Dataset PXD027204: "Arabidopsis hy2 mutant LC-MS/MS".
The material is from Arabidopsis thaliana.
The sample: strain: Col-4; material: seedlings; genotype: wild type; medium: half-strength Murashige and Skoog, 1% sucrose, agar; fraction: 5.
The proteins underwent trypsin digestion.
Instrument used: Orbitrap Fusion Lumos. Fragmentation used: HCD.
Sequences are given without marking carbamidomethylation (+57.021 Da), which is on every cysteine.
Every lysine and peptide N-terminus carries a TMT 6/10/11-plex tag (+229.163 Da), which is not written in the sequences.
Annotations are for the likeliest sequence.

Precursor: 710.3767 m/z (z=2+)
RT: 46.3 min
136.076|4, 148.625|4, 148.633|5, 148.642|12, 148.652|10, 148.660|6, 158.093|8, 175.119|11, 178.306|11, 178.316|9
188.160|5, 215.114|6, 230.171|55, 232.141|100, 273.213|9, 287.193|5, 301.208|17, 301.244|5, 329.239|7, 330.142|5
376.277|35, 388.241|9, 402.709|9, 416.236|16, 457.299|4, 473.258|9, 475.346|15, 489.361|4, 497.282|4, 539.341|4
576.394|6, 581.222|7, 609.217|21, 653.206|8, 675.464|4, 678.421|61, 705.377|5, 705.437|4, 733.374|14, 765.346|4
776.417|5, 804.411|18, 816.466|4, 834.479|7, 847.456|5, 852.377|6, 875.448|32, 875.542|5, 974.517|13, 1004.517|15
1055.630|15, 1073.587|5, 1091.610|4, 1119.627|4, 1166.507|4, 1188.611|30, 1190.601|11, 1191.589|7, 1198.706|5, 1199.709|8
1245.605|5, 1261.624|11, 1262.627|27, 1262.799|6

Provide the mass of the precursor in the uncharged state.
1418.739 Da, i.e. (m/z − 1.00728) × 2.

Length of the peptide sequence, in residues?
The peptide has 12 residues.

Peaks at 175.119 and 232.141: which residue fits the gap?
The separation is 57.022, consistent with glycine (G) at residue mass 57.021.

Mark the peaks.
{"232.141": "y2", "230.171": "cleaved tag", "875.448": "b7", "1188.611": "b10", "804.411": "b6", "416.236": "b2", "1004.517": "y10", "733.374": "b5", "974.517": "b8", "175.119": "y1", "473.258": "b3", "388.241": "a2", "158.093": "y1-NH3", "215.114": "y2-NH3", "1073.587": "b9", "287.193": "b1", "330.142": "y3-NH3", "705.377": "a5", "776.417": "a6", "847.456": "a7", "136.076": "imm. Y"}

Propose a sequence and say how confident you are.
GEGPYAAVVDGR, confident, 99%